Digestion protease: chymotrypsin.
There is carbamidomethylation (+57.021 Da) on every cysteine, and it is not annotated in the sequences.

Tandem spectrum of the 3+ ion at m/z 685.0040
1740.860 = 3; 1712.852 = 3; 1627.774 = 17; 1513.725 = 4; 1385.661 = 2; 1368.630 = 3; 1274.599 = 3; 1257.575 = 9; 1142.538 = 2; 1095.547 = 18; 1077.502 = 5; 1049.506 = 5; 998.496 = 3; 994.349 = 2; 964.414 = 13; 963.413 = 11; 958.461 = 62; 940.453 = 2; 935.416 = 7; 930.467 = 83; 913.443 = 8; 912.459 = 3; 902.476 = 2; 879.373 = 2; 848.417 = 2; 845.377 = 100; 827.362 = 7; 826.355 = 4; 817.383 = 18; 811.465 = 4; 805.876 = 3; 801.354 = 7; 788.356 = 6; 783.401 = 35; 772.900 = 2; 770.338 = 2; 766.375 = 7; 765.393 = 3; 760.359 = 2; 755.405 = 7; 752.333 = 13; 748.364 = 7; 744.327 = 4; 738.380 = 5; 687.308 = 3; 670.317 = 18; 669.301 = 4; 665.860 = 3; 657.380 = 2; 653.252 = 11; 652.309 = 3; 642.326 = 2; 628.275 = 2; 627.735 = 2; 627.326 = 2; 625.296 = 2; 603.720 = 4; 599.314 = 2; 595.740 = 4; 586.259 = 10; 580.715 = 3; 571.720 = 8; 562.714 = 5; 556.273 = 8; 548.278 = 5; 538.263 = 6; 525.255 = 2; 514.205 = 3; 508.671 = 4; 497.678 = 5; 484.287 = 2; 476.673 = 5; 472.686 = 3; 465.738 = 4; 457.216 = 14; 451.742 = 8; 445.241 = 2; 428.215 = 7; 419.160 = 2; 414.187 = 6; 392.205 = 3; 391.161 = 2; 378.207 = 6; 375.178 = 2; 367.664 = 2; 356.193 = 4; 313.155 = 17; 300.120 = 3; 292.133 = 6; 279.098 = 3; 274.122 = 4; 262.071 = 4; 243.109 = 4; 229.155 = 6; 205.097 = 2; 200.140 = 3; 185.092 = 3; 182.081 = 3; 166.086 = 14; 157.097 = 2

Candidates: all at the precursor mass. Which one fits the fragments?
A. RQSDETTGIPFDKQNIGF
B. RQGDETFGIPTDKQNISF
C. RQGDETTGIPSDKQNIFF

(C)
Matched b and y ion counts: 1 for A, 5 for B and 17 for C.

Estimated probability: 99%
Peaks accounted for: y1 = 166.09; y2 = 313.16; y8 = 998.50; y9 = 1095.55; y9^2 = 548.28; b4 = 457.22; b5 = 586.26; b6 = 687.31; b7 = 788.36; b8 = 845.38; b9 = 958.46; b11 = 1142.54; b12 = 1257.58; b13 = 1385.66; b14 = 1513.73; b15 = 1627.77; b16 = 1740.86; b6-H2O = 669.30; b7-H2O = 770.34; b8-H2O = 827.36; b8-H2O^2 = 414.19; b9-H2O = 940.45; b13-NH3 = 1368.63; b14-H2O^2 = 748.36; b15-NH3^2 = 805.88; a7 = 760.36; a8 = 817.38; a9 = 930.47; a16 = 1712.85; int PS-CO = 157.10; int PS = 185.09; int QN = 243.11; int PSD = 300.12; int QNI = 356.19; int PSDK = 428.22; int KQNI = 484.29; int PSDKQ = 556.27; int PSDKQN = 670.32